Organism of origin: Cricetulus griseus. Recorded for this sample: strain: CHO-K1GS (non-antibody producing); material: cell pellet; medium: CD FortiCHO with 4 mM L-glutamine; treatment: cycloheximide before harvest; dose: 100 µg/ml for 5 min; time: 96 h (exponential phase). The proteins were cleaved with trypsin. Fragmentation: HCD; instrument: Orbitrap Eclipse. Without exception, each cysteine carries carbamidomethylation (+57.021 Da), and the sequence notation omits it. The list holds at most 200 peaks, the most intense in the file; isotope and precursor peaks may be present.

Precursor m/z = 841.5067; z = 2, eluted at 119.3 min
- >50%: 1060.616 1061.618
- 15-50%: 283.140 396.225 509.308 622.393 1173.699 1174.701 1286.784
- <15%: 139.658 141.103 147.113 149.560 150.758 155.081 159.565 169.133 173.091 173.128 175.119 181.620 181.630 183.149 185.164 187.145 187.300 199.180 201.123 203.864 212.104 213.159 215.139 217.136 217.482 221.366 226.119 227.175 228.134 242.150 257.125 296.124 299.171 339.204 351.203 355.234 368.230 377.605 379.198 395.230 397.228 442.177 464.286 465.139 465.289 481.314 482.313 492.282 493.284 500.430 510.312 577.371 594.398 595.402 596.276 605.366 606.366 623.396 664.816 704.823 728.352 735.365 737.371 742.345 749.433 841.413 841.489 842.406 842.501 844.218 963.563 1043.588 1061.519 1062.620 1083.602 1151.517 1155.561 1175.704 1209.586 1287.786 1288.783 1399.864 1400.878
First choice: GPQILIPTLFNLLSR
Confidence: 0.99
PTMs: none
Mass error: +3.7 ppm
Intensity explained: 78%
Protein match: HEAT repeat-containing protein 1 (Heatr1, A0A8C2MP98)
Precursor neutral mass: 1680.999 Da
Residues the ladder does not order: G1-P2, T8-L9, F10-S14
Peak assignments:
y1: 175.119
y6: 749.433
y8: 963.563
y9: 1060.616
y10: 1173.699
y11: 1286.784
y12: 1399.864
b2: 155.081
b3: 283.140
b4: 396.225
b5: 509.308
b6: 622.393
y9-NH3: 1043.588
b4-NH3: 379.198
b5-NH3: 492.282
b6-NH3: 605.366
a4: 368.230
a5: 481.314
a6: 594.398
int(LS-CO): 173.128
int(TL-CO): 187.145
int(IL-CO): 199.180
int(LS): 201.123
int(TL): 215.139
int(PQ): 226.119
int(IL): 227.175
int(NL): 228.134
int(QI): 242.150
int(PQI): 339.204
int(QIL): 355.234
b4 isotope: 397.228
a5 isotope: 482.313
b5-NH3 isotope: 493.284
b5 isotope: 510.312
a6 isotope: 595.402
b6-NH3 isotope: 606.366
b6 isotope: 623.396
y9 isotope: 1061.618
y9 2nd isotope: 1062.620
y10 isotope: 1174.701
y10 2nd isotope: 1175.704
y11 isotope: 1287.786
y11 2nd isotope: 1288.783
y12 isotope: 1400.878